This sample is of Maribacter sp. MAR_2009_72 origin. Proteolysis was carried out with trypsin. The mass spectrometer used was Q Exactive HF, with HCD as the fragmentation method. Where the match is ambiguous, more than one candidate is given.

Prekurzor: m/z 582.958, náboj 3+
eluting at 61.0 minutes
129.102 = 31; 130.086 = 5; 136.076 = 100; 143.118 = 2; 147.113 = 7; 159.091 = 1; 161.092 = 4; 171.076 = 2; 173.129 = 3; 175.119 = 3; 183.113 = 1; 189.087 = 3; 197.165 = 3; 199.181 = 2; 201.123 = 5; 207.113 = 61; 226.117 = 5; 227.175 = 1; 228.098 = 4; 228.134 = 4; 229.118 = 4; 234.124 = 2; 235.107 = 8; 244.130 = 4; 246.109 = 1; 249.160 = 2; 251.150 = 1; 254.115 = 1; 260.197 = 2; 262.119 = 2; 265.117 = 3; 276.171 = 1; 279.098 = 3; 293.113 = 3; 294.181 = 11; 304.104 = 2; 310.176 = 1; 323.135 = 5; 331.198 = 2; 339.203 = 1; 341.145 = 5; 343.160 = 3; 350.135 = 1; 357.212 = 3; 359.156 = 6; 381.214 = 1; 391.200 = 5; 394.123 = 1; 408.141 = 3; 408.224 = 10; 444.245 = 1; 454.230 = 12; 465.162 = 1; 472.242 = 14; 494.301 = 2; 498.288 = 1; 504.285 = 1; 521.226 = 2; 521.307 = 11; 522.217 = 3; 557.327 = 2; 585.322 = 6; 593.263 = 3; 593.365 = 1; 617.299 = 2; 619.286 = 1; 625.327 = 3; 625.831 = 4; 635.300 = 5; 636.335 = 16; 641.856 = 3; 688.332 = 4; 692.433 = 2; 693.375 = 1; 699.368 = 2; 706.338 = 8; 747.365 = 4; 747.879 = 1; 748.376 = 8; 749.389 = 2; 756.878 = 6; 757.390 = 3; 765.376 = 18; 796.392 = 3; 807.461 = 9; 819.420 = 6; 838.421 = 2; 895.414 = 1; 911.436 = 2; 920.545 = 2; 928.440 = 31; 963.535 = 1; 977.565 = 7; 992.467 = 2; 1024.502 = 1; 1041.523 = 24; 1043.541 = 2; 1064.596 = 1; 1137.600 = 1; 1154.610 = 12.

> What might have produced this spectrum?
{"AYDDKLLYEDLNFK": "high"}

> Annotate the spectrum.
Y immonium = 136.076, a2 = 207.113, y1-18 = 129.102, y7 = 928.440, y8 = 1041.523, y6 = 765.376, y5 = 636.335, DDKL internal = 472.242, y9 = 1154.610, y4 = 521.307, y2 = 294.181, y3 = 408.224, b2 = 235.107, y12-17^2 = 748.376, b6 = 706.338, y1 = 147.113, b7 = 819.420, DDK internal = 359.156, y12^2 = 756.878, y3-17 = 391.200, DL-28 internal = 201.123, y1-17 = 130.086, y6-18 = 747.365, b6-18 = 688.332, DK internal = 244.130, DL internal = 229.118, LN internal = 228.134, DKL internal = 357.212, y10^2 = 641.856, YE internal = 293.113, YD internal = 279.098, YED internal = 408.141, YDDK internal = 522.217, DLN internal = 343.160, YE-28 internal = 265.117, y13^2 = 838.421, LYED internal = 521.226, NF-28 internal = 234.124, y11^2 = 699.368, NF internal = 262.119, LL-28 internal = 199.181, y8-17 = 1024.502, b3 = 350.135, LL internal = 227.175, y12-18^2 = 747.879, y4-17 = 504.285, b4 = 465.162, y2-18 = 276.171, YDD internal = 394.123